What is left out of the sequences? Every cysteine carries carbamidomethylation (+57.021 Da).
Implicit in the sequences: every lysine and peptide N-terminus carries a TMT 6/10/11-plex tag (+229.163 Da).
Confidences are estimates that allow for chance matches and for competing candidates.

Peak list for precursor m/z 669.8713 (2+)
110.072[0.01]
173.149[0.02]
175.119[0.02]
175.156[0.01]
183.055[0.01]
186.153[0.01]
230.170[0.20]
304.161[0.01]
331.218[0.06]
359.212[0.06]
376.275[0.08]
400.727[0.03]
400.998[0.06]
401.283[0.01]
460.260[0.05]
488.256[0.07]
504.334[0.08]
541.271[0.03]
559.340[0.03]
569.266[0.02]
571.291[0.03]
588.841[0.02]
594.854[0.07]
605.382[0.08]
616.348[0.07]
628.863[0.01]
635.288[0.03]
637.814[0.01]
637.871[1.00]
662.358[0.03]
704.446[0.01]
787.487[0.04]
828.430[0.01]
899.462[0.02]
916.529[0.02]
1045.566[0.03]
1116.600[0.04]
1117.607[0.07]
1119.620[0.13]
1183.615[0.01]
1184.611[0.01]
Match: EEM[+15.9949]VTGAK
Posterior probability: 99%
Other contenders: n/a
Mods: oxidation on M3
Formula: C51[13C]8H101N11[15N]2O19S
Calculated monoisotopic mass: 1337.7266 Da
Precursor error: +1.0 ppm
Backbone bonds with an ion: 6 of 7
Observed mass: 1337.728 Da
What each peak is:
110.072[0.01] (unknown)
173.149[0.02] (unknown)
175.119[0.02] (unknown)
175.156[0.01] (unknown)
183.055[0.01] (unknown)
186.153[0.01] (unknown)
230.170[0.20] (cleaved tag)
304.161[0.01] (unknown)
331.218[0.06] (a(1))
359.212[0.06] (b(1))
376.275[0.08] (y(1))
400.727[0.03] (unknown)
400.998[0.06] (unknown)
401.283[0.01] (unknown)
460.260[0.05] (a(2))
488.256[0.07] (b(2))
504.334[0.08] (y(3))
541.271[0.03] (unknown)
559.340[0.03] (unknown)
569.266[0.02] (unknown)
571.291[0.03] (b(3)-CH4SO)
588.841[0.02] (unknown)
594.854[0.07] (unknown)
605.382[0.08] (y(4))
616.348[0.07] (unknown)
628.863[0.01] (unknown)
635.288[0.03] (b(3))
637.814[0.01] (unknown)
637.871[1.00] (precursor-CH4SO++)
662.358[0.03] (unknown)
704.446[0.01] (y(5))
787.487[0.04] (y(6)-CH4SO)
828.430[0.01] (b(6)-CH4SO)
899.462[0.02] (b(7)-CH4SO)
916.529[0.02] (y(7)-CH4SO)
1045.566[0.03] (unknown)
1116.600[0.04] (unknown)
1117.607[0.07] (unknown)
1119.620[0.13] (unknown)
1183.615[0.01] (unknown)
1184.611[0.01] (unknown)

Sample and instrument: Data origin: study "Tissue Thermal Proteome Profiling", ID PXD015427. Sample: Rattus norvegicus. The protease here was trypsin. Data were collected with HCD fragmentation on Q Exactive.